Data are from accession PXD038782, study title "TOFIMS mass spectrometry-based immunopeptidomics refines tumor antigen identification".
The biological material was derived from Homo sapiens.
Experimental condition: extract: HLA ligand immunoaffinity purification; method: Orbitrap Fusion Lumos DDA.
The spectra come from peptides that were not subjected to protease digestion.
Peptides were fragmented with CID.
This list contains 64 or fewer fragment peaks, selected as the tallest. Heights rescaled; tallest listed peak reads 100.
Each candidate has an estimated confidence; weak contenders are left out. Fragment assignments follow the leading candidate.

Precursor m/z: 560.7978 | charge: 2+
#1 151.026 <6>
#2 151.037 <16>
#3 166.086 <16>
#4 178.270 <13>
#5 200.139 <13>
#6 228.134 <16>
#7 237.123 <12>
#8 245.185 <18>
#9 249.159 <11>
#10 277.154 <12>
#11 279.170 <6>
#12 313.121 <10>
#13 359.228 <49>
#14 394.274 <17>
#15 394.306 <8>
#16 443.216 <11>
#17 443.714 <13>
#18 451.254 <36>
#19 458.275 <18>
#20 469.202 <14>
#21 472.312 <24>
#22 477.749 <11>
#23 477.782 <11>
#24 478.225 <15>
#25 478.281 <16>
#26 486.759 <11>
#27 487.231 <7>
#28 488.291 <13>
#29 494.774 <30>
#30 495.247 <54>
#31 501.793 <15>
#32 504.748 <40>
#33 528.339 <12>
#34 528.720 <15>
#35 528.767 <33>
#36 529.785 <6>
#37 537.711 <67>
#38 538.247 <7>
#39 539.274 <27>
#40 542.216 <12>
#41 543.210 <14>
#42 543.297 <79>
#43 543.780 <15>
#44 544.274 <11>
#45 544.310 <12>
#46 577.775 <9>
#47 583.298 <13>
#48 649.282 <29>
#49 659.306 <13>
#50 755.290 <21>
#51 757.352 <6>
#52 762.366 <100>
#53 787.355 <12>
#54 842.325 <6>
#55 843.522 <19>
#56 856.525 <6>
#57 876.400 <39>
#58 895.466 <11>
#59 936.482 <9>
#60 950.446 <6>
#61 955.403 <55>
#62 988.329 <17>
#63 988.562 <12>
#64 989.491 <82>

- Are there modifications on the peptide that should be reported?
  Modifications to report: none.

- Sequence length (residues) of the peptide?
  It has 9 residues.

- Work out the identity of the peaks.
  y2	245.185
y3	359.228
y4	472.312
b5	649.282
b6	762.366
b7	876.400
b8	989.491

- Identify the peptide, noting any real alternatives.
  VYEEQINIL (fairly confident, 95%)